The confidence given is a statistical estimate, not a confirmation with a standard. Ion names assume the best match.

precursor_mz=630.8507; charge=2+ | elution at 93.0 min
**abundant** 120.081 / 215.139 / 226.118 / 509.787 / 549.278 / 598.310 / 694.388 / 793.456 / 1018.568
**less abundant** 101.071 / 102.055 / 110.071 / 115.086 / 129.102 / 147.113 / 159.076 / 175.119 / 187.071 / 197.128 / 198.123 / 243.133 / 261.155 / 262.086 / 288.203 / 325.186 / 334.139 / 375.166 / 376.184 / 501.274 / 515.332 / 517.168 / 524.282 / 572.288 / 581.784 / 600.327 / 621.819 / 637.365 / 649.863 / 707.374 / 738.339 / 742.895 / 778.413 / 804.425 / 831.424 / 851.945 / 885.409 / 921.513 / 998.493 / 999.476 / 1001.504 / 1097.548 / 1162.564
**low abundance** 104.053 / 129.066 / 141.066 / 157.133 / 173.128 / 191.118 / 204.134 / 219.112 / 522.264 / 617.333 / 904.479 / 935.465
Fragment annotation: 509.787 = y9++; 793.456 = y7+; 694.388 = y6+; 226.118 = int. PQ; 1018.568 = y9+; 215.139 = a2+; 120.081 = Imm-F; 921.513 = y8+; 325.186 = int. PQV; 501.274 = y9-NH3++; 175.119 = y1+; 524.282 = y4+; 198.123 = int. PQ-CO; 243.133 = b2+; 102.055 = a1+; 101.071 = Imm-Q; 637.365 = y5+
Suggested sequence: EIPQVGLTTFR (near certain, 99%)
Precursor mass error: -0.4 ppm | Bonds covered: 7 of 10 | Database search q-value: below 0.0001 | Observed mass: 1259.687 Da | Residues the ladder does not order: E1-I2, T8-F10
Likely interfering peptide: M(ox)NLFTDFEAR [z=2] - 262.086 = b2+; 375.166 = b3+; 522.264 = y4+; 738.339 = y6+; 885.409 = y7+; 998.493 = y8+

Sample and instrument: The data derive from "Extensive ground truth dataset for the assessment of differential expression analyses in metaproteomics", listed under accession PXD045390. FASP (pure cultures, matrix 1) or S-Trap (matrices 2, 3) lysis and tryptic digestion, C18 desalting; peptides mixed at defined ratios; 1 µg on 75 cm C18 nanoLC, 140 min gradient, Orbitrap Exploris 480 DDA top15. Digestion of the proteins employed trypsin. Instrument = Orbitrap Exploris 480; fragmentation = HCD.